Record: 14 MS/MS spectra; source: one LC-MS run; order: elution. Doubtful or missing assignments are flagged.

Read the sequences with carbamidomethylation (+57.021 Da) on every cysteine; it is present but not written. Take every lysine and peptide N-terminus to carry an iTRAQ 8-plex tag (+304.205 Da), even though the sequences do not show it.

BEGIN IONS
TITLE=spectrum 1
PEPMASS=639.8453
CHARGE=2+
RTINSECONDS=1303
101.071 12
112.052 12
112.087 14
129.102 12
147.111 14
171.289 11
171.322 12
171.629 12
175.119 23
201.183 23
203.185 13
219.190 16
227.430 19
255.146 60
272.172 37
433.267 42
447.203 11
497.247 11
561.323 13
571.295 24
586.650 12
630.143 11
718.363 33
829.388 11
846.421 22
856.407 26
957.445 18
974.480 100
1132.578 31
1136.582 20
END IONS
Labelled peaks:
imm. Q 101.071
imm. R-NH3 112.087
y(1) 175.119
y(2)-NH3 255.146
y(2) 272.172
b(1) 433.267
y(4)-NH3 497.247
b(2) 561.323
y(5) 571.295
y(6) 718.363
y(7)-NH3 829.388
y(7) 846.421
Top candidate: QQFGNQPR, probability 85%
Calculated monoisotopic mass: 1277.6783 Da
Intensity explained: 45%
Backbone bonds with an ion: 5 of 7
Order taken from the database: G4-Q6

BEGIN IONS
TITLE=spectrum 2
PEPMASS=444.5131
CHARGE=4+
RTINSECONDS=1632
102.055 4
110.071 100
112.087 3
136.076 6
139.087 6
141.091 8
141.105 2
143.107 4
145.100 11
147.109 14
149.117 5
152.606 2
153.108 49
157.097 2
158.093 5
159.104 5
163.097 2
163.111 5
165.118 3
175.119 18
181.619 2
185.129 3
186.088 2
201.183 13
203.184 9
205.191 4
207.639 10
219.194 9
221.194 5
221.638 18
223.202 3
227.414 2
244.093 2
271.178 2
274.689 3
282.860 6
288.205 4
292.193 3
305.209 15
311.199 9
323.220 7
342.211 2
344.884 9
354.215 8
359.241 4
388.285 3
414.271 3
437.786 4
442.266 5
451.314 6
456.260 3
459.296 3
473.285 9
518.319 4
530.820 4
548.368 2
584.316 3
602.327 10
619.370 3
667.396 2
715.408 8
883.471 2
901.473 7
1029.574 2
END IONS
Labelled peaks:
imm. E 102.055
imm. H 110.071
imm. R-NH3 112.087
y(1)-NH3 158.093
y(1) 175.119
int AL 185.129
int NA 186.088
b(1)^2 221.638
int EN 244.093
y(2)-NH3 271.178
y(2) 288.205
b(2)^3 292.193
tag ion 305.209
b(3)^3 311.199
y(3)-NH3 342.211
b(4)^3 354.215
y(3) 359.241
a(1) 414.271
b(2)^2 437.786
b(1) 442.266
y(4)-NH3 456.260
y(4) 473.285
b(4)^2 530.820
y(5)-H2O 584.316
y(5) 602.327
int KGE 619.370
y(9)^2 667.396
y(6) 715.408
y(8)-H2O 883.471
y(8) 901.473
Top candidate: HKGELENALR, probability 99%
Calculated monoisotopic mass: 1774.0311 Da
Intensity explained: 54%
Backbone bonds with an ion: 9 of 9
Order taken from the database: none

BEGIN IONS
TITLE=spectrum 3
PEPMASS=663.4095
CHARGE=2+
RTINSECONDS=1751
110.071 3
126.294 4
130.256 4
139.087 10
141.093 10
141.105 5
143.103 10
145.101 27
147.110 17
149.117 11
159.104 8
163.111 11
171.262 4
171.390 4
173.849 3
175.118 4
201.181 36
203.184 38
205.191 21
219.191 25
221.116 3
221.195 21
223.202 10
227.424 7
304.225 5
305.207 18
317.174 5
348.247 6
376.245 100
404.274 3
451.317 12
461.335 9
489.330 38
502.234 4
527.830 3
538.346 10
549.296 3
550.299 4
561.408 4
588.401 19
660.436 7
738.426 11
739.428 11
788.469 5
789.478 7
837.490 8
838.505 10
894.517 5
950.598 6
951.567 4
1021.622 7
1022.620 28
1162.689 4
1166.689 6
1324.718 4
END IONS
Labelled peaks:
a(1) 348.247
b(1) 376.245
y(1) 451.317
a(2) 461.335
b(2) 489.330
y(2) 538.346
b(3) 588.401
y(4) 738.426
b(5) 788.469
y(5) 837.490
y(6) 950.598
Top candidate: AIVAESK, probability 60%

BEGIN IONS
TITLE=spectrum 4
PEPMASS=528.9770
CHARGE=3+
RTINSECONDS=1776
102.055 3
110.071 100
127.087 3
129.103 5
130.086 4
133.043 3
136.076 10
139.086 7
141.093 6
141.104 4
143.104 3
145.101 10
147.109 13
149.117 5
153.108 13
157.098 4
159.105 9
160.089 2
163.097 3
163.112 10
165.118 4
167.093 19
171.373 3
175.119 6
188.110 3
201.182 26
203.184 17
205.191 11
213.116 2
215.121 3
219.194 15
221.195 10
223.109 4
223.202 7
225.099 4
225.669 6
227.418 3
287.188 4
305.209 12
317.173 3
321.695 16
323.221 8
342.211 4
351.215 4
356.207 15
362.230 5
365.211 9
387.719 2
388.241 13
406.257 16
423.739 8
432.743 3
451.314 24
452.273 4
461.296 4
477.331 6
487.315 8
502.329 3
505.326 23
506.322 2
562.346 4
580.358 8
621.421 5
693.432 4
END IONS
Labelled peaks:
imm. E 102.055
imm. H 110.071
imm. Y 136.076
tag ion 305.209
b(3)^2 321.695
b(4)-H2O^2 356.207
b(4)^2 365.211
b(1) 406.257
y(1) 451.314
a(2) 477.331
b(2)-H2O 487.315
b(2) 505.326
y(2)-H2O 562.346
y(2) 580.358
Top candidate: TVHSYLEK, probability 95%
Calculated monoisotopic mass: 1583.9133 Da
Intensity explained: 44%
Backbone bonds with an ion: 6 of 7
Order taken from the database: Y5-L6

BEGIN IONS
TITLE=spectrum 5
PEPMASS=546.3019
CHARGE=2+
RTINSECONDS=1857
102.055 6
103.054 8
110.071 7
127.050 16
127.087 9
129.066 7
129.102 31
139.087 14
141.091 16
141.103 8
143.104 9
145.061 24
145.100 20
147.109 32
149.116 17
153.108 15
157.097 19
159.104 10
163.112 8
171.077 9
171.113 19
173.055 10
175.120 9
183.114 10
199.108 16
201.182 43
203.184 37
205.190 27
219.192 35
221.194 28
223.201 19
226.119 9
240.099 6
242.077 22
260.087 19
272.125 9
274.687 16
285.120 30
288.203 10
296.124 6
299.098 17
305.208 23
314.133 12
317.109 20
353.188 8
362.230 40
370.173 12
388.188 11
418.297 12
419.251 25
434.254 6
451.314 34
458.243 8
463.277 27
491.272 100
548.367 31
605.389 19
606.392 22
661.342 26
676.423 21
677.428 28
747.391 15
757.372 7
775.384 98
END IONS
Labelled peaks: -
Top candidate: unknown

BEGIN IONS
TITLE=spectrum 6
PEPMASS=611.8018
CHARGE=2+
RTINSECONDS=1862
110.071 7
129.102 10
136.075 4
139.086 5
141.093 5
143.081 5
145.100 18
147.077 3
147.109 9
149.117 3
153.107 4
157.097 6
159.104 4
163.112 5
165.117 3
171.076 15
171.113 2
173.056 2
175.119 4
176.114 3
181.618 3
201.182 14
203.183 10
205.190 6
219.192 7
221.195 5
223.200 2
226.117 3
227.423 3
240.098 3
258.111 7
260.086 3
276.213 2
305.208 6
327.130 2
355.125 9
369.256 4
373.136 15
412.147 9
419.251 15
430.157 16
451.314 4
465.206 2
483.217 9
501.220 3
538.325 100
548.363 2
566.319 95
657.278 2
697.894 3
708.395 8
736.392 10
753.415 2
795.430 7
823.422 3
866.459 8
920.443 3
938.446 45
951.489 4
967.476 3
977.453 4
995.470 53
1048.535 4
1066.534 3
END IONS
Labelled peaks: -
Top candidate: unassigned

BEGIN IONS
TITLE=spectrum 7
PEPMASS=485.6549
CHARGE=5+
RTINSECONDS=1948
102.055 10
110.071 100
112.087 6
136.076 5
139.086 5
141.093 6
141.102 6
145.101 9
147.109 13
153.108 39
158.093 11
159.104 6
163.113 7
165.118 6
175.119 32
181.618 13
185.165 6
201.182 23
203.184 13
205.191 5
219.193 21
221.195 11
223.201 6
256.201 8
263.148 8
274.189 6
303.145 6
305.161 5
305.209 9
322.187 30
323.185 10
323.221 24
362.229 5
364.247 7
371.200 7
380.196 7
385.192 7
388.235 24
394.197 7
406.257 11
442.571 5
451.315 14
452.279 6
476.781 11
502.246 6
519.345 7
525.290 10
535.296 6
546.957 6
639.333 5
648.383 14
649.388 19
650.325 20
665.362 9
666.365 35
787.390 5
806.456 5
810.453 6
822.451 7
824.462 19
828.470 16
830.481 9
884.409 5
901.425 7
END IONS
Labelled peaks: -
Top candidate: unidentified

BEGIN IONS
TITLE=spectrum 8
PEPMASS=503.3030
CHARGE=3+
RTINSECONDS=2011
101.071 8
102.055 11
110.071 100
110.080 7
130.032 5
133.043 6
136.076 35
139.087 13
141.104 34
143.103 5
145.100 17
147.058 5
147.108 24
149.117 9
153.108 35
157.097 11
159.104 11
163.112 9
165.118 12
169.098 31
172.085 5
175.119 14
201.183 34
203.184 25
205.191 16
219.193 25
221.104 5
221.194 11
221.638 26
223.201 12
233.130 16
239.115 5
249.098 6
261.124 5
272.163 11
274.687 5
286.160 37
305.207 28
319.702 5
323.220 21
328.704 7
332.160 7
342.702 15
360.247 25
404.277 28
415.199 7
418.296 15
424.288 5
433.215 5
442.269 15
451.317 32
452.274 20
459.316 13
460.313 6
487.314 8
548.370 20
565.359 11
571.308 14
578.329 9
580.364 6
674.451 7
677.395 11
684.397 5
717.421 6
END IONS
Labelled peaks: -
Top candidate: unknown

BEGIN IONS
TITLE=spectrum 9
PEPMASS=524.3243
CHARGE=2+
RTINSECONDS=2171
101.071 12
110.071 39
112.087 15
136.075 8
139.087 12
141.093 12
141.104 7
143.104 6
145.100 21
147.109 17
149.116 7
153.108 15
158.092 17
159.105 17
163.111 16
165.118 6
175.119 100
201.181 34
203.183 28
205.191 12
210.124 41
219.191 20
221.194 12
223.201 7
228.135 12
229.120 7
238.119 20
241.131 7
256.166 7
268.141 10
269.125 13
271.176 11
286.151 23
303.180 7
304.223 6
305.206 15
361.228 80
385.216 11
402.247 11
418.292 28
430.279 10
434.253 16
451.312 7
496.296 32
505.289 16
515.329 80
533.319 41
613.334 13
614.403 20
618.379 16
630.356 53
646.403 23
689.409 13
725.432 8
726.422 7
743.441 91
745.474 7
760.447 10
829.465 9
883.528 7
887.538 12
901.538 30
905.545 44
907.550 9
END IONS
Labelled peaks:
imm. R-NH3 112.087
y(1)-NH3 158.092
y(1) 175.119
int ALA 256.166
y(2)-NH3 271.176
y(4) 430.279
b(1) 434.253
b(2) 505.289
precursor-H2O^2 515.329
y(6) 614.403
b(3) 618.379
b(4) 689.409
b(5) 760.447
Top candidate: EALAALR, probability 35%; EALAAIR, probability 35%; EVGGILR, probability 5%

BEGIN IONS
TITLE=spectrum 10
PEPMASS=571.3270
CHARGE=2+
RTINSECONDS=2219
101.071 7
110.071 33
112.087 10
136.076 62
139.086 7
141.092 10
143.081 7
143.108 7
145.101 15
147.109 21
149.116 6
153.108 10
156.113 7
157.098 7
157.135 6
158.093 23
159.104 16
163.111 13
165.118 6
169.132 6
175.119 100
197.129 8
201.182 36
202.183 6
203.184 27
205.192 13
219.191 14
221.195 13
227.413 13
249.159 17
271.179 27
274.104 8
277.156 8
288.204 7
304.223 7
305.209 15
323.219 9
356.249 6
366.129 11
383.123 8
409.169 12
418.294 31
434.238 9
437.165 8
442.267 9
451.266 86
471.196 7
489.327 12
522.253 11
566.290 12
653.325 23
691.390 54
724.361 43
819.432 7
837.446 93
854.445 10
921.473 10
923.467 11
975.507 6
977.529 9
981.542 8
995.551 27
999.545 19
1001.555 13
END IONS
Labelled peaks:
imm. R-NH3 112.087
imm. Y 136.076
y(1)-NH3 158.093
y(1) 175.119
int YI-CO 249.159
y(2)-NH3 271.179
int ASD 274.104
int YI 277.156
y(2) 288.204
tag ion 305.209
int SDY 366.129
b(1) 418.294
y(3)-NH3 434.238
int ASDY 437.165
y(3) 451.266
b(2) 489.327
y(4) 566.290
y(5) 653.325
b(4) 691.390
y(6) 724.361
b(5) 854.445
Top candidate: LASDYIR, probability 90%
Calculated monoisotopic mass: 1140.6446 Da
Intensity explained: 49%
Backbone bonds with an ion: 6 of 6
Order taken from the database: none

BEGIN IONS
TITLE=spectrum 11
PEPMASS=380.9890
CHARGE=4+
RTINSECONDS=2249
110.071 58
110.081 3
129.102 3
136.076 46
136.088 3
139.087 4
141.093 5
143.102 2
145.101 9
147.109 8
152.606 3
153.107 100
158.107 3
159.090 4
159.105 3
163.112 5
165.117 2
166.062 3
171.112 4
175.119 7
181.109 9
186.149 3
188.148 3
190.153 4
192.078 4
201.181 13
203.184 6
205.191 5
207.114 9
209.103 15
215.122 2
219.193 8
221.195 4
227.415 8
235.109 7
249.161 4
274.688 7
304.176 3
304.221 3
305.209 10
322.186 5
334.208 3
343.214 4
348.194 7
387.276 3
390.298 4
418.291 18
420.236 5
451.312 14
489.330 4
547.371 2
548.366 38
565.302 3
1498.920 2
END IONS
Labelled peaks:
imm. H 110.071
imm. Y 136.076
y(2)^2 274.688
tag ion 305.209
int IAH 322.186
y(3)^2 343.214
a(1) 390.298
b(1) 418.291
y(1) 451.312
b(2) 489.330
y(2) 548.366
Top candidate: LAYIAHPK, probability 65%

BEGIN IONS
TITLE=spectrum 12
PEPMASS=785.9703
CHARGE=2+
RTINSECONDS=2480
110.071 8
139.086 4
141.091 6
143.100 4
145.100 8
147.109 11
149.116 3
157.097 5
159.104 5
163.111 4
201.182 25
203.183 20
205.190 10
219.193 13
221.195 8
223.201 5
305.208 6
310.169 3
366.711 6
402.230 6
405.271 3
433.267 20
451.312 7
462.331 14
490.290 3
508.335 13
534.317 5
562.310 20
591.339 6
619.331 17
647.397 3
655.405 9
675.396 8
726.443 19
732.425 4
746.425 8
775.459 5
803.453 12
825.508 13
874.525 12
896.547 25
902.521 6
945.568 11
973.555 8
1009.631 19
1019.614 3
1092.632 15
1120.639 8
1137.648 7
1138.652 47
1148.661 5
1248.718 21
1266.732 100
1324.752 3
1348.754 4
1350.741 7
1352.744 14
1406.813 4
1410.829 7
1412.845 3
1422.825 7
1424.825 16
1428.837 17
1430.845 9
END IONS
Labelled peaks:
a(1) 405.271
b(1) 433.267
y(1) 451.312
a(2) 534.317
b(2) 562.310
a(3) 647.397
b(3) 675.396
a(5) 874.525
y(5) 896.547
b(5) 902.521
a(6) 945.568
b(6) 973.555
y(6) 1009.631
a(7) 1092.632
b(7) 1120.639
Top candidate: QELLNAFK, probability 75%

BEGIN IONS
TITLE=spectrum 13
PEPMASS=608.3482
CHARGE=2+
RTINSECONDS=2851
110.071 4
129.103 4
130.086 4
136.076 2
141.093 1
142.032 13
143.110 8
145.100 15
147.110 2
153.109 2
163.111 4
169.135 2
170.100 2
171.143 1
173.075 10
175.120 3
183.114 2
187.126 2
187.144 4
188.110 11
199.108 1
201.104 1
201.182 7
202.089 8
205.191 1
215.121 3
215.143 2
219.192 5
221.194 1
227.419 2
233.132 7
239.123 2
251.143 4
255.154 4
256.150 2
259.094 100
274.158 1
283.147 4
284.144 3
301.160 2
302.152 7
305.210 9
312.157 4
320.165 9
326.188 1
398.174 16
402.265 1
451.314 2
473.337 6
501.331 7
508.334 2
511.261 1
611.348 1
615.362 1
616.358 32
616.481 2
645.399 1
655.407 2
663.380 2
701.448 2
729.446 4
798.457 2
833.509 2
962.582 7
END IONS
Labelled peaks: -
Top candidate: no reliable match

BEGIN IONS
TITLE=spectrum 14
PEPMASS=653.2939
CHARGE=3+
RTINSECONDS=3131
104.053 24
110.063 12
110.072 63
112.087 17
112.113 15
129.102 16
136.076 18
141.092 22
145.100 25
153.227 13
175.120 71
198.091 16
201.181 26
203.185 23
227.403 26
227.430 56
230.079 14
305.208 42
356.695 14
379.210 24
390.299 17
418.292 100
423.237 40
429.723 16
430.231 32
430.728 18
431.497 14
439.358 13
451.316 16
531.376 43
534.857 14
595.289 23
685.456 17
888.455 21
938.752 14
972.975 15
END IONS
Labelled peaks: -
Top candidate: unknown

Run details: Source species: Capra hircus. The study compares ovarian protein abundance between prepubertal and pubertal goats of an indigenous breed to find proteins linked to puberty onset. Left ovaries from three prepubertal and three pubertal goats were labelled with iTRAQ, pooled and analysed together by LC-MS/MS. Sample details: strain: Anhui white goat; material: ovary; itraq mix: prepubertal and pubertal ovaries. Enzyme used for proteolysis: trypsin. MS instrument: Q Exactive HF.